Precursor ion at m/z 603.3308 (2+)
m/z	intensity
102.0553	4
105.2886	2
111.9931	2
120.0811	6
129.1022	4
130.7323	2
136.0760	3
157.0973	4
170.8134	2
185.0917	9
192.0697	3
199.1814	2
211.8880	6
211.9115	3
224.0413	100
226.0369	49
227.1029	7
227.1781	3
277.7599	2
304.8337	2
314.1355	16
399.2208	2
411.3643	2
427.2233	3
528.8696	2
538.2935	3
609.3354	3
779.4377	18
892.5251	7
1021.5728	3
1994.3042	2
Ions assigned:
y4 538.29
y5 609.34
y7 779.44
y8 892.53
y9 1021.57
b2 185.09
b3 314.14
b4 427.22
a2 157.10
a4 399.22
imm E 102.06
imm Y 136.08
Likeliest peptide: SPEIGLATVYR, probability 99%
Formula: C54H88N14O17
Calculated mass: 1204.6452 Da
Precursor mass error: +1.5 ppm
Share of listed intensity explained: 27%
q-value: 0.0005
Protein: Ferric uptake regulation protein (fur, P54574)
Precursor neutral mass: 1204.647 Da
Residues the ladder does not order: S1-P2, G5-L6, T8-R11

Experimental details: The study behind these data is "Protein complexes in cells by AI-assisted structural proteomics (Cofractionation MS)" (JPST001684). The sample was sourced from Bacillus subtilis subsp. subtilis str. 168. Conditions of this sample: strain: 168. The proteins underwent trypsin digestion. Tandem mass spectra were obtained on Q Exactive.